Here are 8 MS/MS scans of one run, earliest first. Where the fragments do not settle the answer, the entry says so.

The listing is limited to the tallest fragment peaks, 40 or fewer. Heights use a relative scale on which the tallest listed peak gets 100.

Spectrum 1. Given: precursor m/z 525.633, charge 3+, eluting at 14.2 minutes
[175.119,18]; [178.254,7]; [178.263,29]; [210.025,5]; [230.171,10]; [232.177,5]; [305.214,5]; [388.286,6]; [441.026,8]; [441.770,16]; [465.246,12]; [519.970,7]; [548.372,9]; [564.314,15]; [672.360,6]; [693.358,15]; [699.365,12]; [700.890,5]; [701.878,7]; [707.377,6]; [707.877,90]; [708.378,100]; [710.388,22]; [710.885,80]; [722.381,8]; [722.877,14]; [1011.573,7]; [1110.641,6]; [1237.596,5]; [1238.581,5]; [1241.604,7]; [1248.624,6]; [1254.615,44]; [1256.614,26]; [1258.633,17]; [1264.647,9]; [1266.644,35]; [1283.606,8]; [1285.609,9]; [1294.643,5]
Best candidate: [+304.2071]-C[+57.0215]VETSSK[+304.2071]R, high
Modified residues: a TMTpro tag on the N-terminus, carbamidomethylation on C1 and a TMTpro tag on K7
Bonds covered: 4 of 7
Neutral mass: 1573.877 Da
What each peak is:
y1 +R: 175.119
y5++: 441.770
y6 +E: 1011.573
y7 +V: 1110.641
b1 +[+304.2071]-C[+57.0215]: 465.246
b2 +V: 564.314
b3 +E: 693.358
b7++: 700.890
whole tag: 305.214

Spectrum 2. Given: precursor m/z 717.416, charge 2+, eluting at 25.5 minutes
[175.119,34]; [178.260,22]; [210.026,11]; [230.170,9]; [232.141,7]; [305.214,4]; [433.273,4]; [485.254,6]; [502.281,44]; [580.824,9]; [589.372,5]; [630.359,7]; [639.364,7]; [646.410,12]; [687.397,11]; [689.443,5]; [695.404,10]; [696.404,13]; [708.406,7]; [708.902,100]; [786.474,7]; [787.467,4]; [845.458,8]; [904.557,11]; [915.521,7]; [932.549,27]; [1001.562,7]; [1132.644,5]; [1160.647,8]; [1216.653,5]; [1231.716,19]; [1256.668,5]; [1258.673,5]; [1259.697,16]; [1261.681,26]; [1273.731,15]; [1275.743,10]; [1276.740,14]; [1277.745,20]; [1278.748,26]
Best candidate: [+304.2071]-QRLTEPMVR, very high
Modified residues: a TMTpro tag on the N-terminus
Bonds covered: 5 of 8
Neutral mass: 1432.817 Da
What each peak is:
y1 +R: 175.119
y4 +PMV: 502.281
y7 +LTE: 845.458
y8 +R: 1001.562
b1 +[+304.2071]-Q: 433.273
b2 +R: 589.372
b5 +LTE: 932.549
b7 +PM: 1160.647
b7++: 580.824
b8 +V: 1259.697
b8++: 630.359
y4-NH3: 485.254
b4-NH3: 786.474
b5-NH3: 915.521
a5: 904.557
a7: 1132.644
a8: 1231.716
p-H2O++: 708.406
p-NH3++: 708.902
whole tag: 305.214

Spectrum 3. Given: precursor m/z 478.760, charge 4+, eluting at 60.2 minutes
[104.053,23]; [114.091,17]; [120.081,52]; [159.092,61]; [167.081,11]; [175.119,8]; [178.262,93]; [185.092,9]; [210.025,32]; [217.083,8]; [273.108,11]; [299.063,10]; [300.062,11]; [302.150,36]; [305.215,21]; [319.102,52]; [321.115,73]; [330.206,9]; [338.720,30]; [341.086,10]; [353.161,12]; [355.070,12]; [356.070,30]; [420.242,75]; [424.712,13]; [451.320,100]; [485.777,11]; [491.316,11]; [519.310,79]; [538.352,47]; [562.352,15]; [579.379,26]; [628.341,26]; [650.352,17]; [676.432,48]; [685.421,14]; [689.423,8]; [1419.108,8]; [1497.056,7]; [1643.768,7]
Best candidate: [+304.2071]-DVMTDPSWPQK[+304.2071], very high
Modified residues: a TMTpro tag on the N-terminus and a TMTpro tag on K11
Bonds covered: 6 of 10
Neutral mass: 1911.011 Da
What each peak is:
y1 +K[+304.2071]: 451.320
y2 +Q: 579.379
y3 +P: 676.432
y3++: 338.720
b1 +[+304.2071]-D: 420.242
b2 +V: 519.310
b3 +M: 650.352
y2-NH3: 562.352
y3-NH3++: 330.206
a2: 491.316
internal PS-H2O: 167.081
internal PS: 185.092
internal TD: 217.083
immonium M: 104.053
immonium W: 159.092
whole tag: 305.215

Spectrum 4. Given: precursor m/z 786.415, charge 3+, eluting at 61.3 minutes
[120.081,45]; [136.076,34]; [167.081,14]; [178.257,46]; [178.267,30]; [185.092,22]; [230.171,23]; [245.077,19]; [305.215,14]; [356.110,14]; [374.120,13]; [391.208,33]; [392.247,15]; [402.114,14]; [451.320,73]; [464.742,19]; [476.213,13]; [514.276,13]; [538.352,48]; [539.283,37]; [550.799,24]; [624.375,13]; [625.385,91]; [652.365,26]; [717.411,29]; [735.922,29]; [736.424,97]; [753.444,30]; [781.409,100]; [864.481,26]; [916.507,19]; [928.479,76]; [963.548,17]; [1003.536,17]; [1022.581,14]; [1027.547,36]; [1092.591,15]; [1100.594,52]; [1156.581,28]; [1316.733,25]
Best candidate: [+304.2071]-SM[+15.9949]LEFVETPSYQSSK[+304.2071], very high
Modified residues: a TMTpro tag on the N-terminus, oxidation on M2 and a TMTpro tag on K15
Bonds covered: 14 of 14
Neutral mass: 2356.223 Da
What each peak is:
y1 +K[+304.2071]: 451.320
y2 +S: 538.352
y3 +S: 625.385
y4 +Q: 753.444
y5 +Y: 916.507
y6 +S: 1003.536
y7 +P: 1100.594
y7++: 550.799
b1 +[+304.2071]-S: 392.247
b2 +M[+15.9949]: 539.283
b3 +L: 652.365
b4 +E: 781.409
b5 +F: 928.479
b6 +V: 1027.547
b7 +E: 1156.581
y4-NH3: 736.424
b4-CH4SO: 717.411
b5-CH4SO: 864.481
b6-CH4SO: 963.548
b7-CH4SO: 1092.591
a3: 624.375
internal PS-H2O: 167.081
internal PS: 185.092
internal PSYQ: 476.213
immonium F: 120.081
immonium Y: 136.076
whole tag: 305.215

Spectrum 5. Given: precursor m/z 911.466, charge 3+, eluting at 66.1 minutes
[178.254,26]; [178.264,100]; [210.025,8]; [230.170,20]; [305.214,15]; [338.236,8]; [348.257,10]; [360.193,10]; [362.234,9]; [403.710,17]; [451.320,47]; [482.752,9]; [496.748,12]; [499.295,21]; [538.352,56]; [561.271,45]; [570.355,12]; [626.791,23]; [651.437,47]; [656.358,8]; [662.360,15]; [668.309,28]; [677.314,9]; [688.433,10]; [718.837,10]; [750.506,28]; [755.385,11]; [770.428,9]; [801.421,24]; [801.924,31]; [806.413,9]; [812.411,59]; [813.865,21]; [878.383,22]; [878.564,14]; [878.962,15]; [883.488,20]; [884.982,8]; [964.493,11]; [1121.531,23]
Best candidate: [+304.2071]-GHYGSWEMTTGDEVQVLSK[+304.2071], very high
Modified residues: a TMTpro tag on the N-terminus and a TMTpro tag on K19
Bonds covered: 16 of 18
Neutral mass: 2731.376 Da
What each peak is:
y1 +K[+304.2071]: 451.320
y2 +S: 538.352
y3 +L: 651.437
y4 +V: 750.506
y5 +Q: 878.564
b1 +[+304.2071]-G: 362.234
b2 +H: 499.295
b3 +Y: 662.360
b4++ +G: 360.193
b5 +S: 806.413
b5++: 403.710
b6++ +W: 496.748
b7 +E: 1121.531
b7++: 561.271
b8++ +M: 626.791
b9++ +T: 677.314
b12++ +TGD: 813.865
b13++ +E: 878.383
b9-H2O++: 668.309
b10-H2O++: 718.837
whole tag: 305.214

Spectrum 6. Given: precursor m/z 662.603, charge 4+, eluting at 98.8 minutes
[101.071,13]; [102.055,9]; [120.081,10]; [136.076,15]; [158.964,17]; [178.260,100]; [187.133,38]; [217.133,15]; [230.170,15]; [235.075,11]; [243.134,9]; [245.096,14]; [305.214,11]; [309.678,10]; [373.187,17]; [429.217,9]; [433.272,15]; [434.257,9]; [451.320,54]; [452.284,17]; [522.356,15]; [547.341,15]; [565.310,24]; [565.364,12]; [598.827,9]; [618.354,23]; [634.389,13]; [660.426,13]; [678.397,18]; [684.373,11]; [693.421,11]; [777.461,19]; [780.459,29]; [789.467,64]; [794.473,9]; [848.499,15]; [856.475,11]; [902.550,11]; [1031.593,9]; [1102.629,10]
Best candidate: [+304.2071]-ELLELEAM[+15.9949]SMAVESTGNAK[+304.2071], low; or [+304.2071]-ELLELEAMSM[+15.9949]AVESTGNAK[+304.2071], low
Neutral mass: 2646.383 Da
What each peak is for the leading candidate:
y1 +K[+304.2071]: 451.320
y2 +A: 522.356
y4 +GN: 693.421
y5 +T: 794.473
b1 +[+304.2071]-E: 434.257
b2 +L: 547.341
b3 +L: 660.426
b4 +E: 789.467
b5 +L: 902.550
b6 +E: 1031.593
b7 +A: 1102.629
immonium E: 102.055
whole tag: 305.214

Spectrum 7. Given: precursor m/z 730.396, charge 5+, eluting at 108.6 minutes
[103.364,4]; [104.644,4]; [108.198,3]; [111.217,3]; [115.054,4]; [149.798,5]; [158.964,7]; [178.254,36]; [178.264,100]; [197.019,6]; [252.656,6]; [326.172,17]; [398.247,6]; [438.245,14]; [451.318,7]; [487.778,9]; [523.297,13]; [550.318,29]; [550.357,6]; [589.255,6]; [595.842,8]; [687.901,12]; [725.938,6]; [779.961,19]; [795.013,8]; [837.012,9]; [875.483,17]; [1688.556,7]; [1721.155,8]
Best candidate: [+304.2071]-GSTPLDVAAASVMDNNELALALREPDLEK[+304.2071], low
Neutral mass: 3646.944 Da
What each peak is:
y1 +K[+304.2071]: 451.318
y7++: 595.842
y9++ +AL: 687.901
y11++ +AL: 779.961
b3 +[+304.2071]-GST: 550.318
b6 +PLD: 875.483
internal PLD: 326.172

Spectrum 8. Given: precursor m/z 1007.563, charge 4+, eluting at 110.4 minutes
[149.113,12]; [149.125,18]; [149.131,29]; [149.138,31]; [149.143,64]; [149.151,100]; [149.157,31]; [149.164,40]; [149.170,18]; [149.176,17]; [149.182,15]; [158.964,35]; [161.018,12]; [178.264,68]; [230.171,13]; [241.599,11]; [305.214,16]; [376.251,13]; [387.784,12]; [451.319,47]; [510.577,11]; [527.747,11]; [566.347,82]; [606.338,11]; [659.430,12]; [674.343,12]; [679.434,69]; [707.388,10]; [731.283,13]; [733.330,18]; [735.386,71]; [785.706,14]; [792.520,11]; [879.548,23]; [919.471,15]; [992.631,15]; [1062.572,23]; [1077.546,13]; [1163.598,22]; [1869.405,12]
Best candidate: [+304.2071]-ATEEPSGTGSDELIK[+304.2071]SDQVNGVLVLSLLDK[+304.2071], high
Modified residues: a TMTpro tag on the N-terminus, a TMTpro tag on K15 and a TMTpro tag on K30
Bonds covered: 13 of 29
Neutral mass: 4026.223 Da
What each peak is:
y1 +K[+304.2071]: 451.319
y2 +D: 566.347
y3 +L: 679.434
y4 +L: 792.520
y5 +S: 879.548
y6 +L: 992.631
b1 +[+304.2071]-A: 376.251
b3 +TE: 606.338
b4 +E: 735.386
b6 +PS: 919.471
b8 +GT: 1077.546
b15++: 1062.572
b17++ +SD: 1163.598
a4: 707.388
whole tag: 305.214

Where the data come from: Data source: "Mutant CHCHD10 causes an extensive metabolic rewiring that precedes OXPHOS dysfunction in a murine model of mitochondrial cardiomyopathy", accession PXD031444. Organism(s): Mus musculus. Sample details: material: heart. Proteolysis was carried out with trypsin. Instrument: Orbitrap Fusion Lumos; fragmentation: HCD.